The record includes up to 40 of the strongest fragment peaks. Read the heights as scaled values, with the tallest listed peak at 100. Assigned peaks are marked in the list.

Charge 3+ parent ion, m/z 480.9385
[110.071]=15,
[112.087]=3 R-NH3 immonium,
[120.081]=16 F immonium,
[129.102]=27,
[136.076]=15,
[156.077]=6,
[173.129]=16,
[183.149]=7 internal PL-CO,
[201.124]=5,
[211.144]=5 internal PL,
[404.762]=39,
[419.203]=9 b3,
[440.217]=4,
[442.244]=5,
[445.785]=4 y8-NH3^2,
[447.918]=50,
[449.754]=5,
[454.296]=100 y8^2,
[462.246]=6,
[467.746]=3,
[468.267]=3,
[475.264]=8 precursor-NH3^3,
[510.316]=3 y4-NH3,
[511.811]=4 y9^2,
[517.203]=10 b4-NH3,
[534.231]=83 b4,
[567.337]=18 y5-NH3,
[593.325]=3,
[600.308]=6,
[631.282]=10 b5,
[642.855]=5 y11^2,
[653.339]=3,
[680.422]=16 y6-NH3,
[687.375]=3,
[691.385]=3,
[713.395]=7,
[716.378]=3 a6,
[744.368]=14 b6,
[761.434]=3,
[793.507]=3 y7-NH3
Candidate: RFDDPLLGPRRV
Certainty: 90%
Formula: C64H105N21O17 | Theoretical neutral mass: 1439.7997 Da | Precursor error: -4.2 ppm | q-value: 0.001 | Source protein: Leucine--tRNA ligase, cytoplasmic (LARS1, Q9P2J5) | Organism: Homo sapiens | Observed mass: 1439.794 Da

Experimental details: The study covers Escherichia coli and Homo sapiens. Sample details: strain: A549; material: cells. No digest: the peptides were measured without adding a protease. Tandem mass spectra were obtained on Orbitrap Exploris 480 by means of HCD fragmentation.